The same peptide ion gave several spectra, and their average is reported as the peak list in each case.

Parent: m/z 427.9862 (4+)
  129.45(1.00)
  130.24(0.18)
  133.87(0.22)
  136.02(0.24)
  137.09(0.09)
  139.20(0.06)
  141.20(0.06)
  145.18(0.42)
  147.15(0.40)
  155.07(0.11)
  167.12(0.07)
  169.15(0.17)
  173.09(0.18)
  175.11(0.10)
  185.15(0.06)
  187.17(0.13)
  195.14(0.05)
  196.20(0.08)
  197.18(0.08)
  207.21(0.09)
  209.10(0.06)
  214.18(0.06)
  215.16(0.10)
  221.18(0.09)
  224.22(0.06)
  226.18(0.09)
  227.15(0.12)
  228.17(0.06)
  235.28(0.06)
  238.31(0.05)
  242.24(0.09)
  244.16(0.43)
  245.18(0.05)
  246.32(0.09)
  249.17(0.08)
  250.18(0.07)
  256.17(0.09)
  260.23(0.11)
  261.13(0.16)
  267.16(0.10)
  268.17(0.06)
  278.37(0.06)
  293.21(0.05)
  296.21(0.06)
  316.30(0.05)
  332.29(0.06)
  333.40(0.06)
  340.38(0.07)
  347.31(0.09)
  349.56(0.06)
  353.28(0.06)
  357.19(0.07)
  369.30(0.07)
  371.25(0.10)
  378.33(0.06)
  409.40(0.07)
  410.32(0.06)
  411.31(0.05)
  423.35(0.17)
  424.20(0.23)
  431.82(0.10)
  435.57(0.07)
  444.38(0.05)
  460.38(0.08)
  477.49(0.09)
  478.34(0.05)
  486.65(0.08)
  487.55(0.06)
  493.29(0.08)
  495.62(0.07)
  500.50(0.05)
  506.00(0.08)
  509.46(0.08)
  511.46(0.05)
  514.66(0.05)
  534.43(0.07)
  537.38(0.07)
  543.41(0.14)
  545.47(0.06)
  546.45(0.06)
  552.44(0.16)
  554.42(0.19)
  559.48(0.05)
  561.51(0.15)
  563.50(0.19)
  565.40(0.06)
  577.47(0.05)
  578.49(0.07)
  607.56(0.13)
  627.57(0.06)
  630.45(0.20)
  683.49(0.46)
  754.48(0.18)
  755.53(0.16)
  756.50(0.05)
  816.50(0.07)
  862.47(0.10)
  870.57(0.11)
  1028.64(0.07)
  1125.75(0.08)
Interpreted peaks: 147.15 [y1 +K], 246.32 [y2 +V], 347.31 [y3 +T], 460.38 [y4 +L], 561.51 [y5 +T], 870.57 [y8 +N[Deamidated]GH], 1028.64 [y10 +GT], 1125.75 [y11 +P], 563.50 [y11 2+], 627.57 [y12 2+ +K], 683.49 [y13 2+ +L], 215.16 [b2 +VD], 543.41 [y5-H2O], 197.18 [b2-H2O], 187.17 [a2]
Best hit: VDQLKPGTN[Deamidated]GHTLTVK (99%)
PTMs: deamidation on N9
Monoisotopic mass: 1707.9155 Da
Share of listed intensity explained: 20%
Residues whose order the peaks leave open: V1-D2, G7-T8, N9-H11

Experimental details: The specimen is from Zea mays. Fragment ions were generated by HCD. Expect fragment mass errors of up to 0.5 m/z.